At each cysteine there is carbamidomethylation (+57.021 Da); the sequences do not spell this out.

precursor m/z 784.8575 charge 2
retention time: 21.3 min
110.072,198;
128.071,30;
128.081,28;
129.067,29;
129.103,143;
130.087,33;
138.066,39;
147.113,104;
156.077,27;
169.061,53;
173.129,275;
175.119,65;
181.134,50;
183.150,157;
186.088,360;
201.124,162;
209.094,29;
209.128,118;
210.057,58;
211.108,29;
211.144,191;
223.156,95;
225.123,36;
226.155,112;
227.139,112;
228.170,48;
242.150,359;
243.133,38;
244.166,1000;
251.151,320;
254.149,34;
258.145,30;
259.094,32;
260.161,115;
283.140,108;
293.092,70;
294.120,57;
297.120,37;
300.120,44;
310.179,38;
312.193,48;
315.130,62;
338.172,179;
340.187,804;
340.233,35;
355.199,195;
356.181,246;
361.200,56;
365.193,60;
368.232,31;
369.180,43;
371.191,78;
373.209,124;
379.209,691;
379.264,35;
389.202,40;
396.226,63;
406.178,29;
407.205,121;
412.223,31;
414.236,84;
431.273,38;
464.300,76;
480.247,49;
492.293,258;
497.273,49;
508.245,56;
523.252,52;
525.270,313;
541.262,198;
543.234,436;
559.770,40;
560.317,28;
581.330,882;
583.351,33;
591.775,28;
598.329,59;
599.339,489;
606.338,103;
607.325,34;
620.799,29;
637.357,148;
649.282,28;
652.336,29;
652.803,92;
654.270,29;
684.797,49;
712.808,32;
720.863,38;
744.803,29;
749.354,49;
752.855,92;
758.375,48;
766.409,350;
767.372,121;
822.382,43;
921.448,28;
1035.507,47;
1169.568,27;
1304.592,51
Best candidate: TVADM[+15.9949]NVM[+15.9949]DEQRK
Confidence in the match: confident, 99%
PTMs: oxidation on M5 and oxidation on M8
Chemical formula: C61H105N19O25S2
Calculated monoisotopic mass: 1567.6970 Da
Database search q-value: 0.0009
Observed mass: 1567.700 Da
Order taken from the database: T1-V2, M5-N6, M8-D9, Q11-R12
Peak assignments: 129.103 [y1-H2O], 130.087 [y1-NH3], 147.113 [y1], 173.129 [a2], 201.124 [b2], 244.166 [a3], 254.149 [b3-H2O], 369.180 [b4-H2O], 431.273 [y3], 559.770 [y9-CH4SO++], 560.317 [y4], 591.775 [y9++], 649.282 [y10++], 652.803 [y11-CH4SO++], 684.797 [y11++], 752.855 [precursor-CH4SO++], 822.382 [y6], 921.448 [y7], 1304.592 [y11-CH4SO]

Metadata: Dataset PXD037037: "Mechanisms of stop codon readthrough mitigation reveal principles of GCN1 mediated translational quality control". Organisms in this study: Caenorhabditis elegans and Homo sapiens. Protease used: trypsin. Tandem mass spectra were obtained on Q Exactive HF by means of HCD fragmentation.